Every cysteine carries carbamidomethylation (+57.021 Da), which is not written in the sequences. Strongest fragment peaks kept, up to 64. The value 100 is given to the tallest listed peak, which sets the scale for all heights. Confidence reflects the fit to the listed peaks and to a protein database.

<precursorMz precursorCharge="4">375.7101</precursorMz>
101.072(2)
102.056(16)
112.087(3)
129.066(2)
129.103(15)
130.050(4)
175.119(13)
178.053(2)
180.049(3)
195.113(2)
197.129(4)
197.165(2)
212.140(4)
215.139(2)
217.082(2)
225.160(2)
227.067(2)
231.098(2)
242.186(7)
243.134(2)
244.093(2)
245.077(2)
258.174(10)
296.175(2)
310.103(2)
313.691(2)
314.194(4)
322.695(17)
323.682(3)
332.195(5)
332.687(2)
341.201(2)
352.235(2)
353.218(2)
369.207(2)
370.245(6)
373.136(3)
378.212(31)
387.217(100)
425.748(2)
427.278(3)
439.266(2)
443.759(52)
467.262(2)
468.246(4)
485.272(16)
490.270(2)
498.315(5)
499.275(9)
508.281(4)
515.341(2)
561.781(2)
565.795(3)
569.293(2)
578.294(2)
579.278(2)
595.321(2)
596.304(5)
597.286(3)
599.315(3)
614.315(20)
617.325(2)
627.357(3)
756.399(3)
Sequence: KLQDEIEEALRR (0.99)
PTMs: none | Monoisotopic mass: 1498.8104 Da | Cleavages seen: 8 of 11 | Protein match: Centrosomal protein of 95 kDa (CEP95, Q96GE4) | Precursor neutral mass: 1498.811 Da
Matched peaks: y6++ 387.217; y7++ 443.759; y6-H2O++ 378.212; b5 614.315; y5++ 322.695; imm(E) 102.056; b4 485.272; y1 175.119; y4++ 258.174; y8-H2O++ 499.275; b2 242.186; b3 370.245; y4-NH3 498.315; b5-H2O 596.304; b4-NH3 468.246; y2-NH3 314.194; y8++ 508.281; y9++ 565.795; imm(R-NH3) 112.087; y6-NH3 756.399; y3-NH3 427.278; b5-NH3 597.286; y5-NH3 627.357; internal-QDE 373.136; internal-DE-H2O 227.067; b3-NH3 353.218; internal-EI-CO 215.139; internal-QD 244.093; y5-H2O++ 313.691; b3-H2O 352.235; y7+++ 296.175; internal-DE 245.077; b4-H2O 467.262; internal-EI 243.134; internal-DE-CO 217.082; imm(Q) 101.072; y4 515.341; b2-NH3 225.160

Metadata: The sample comes from Homo sapiens. The sample: strain: U2OS; material: cells; method: Q Exactive HF; fraction: F3. Digested with trypsin. Fragmented by HCD.